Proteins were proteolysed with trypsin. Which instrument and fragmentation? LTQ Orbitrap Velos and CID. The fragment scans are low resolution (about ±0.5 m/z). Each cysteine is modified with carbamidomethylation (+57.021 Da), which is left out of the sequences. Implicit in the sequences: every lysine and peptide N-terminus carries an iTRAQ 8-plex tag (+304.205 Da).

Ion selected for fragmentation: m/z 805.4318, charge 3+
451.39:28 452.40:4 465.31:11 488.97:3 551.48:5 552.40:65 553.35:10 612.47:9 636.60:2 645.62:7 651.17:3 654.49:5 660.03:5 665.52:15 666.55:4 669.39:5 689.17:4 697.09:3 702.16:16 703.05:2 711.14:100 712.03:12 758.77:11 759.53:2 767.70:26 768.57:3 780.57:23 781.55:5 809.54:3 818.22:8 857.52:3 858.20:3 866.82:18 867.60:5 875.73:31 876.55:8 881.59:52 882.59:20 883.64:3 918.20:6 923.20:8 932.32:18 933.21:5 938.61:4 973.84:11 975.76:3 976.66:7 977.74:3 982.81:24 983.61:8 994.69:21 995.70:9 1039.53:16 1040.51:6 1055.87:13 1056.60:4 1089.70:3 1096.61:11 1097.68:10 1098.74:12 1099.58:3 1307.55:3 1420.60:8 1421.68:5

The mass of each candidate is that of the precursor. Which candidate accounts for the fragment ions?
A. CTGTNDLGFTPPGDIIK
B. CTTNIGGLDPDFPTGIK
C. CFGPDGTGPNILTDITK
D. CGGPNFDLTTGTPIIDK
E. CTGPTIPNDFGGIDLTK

The answer is C, CFGPDGTGPNILTDITK. Counting the matched b and y ions gives 3 for A, 4 for B, 17 for C, 4 for D and 6 for E.

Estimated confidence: firm, 99%
Peaks accounted for: y(1)+ = 451.39, y(2)+ = 552.40, y(3)+ = 665.52, y(4)+ = 780.57, y(5)+ = 881.59, y(6)+ = 994.69, y(9)++ = 660.03, y(16)++ = 975.76, b(1)+ = 465.31, b(2)+ = 612.47, b(3)+ = 669.39, b(6)+ = 938.61, b(7)+ = 1039.53, b(8)+ = 1096.61, b(10)+ = 1307.55, b(10)++ = 654.49, b(11)++ = 711.14, b(13)++ = 818.22, b(14)++ = 875.73, b(15)++ = 932.32, b(16)++ = 982.81, y(6)-H2O+ = 976.66, y(7)-H2O+ = 1089.70, b(11)-H2O++ = 702.16, b(15)-H2O++ = 923.20, b(16)-H2O++ = 973.84, y(12)++ or b(12)++ = 767.70, y(1)+ isotope = 452.40, y(2)+ isotope = 553.35, y(3)+ isotope = 666.55, y(4)+ isotope = 781.55, y(5)+ isotope = 882.59, y(6)+ isotope = 995.70, b(7)+ isotope = 1040.51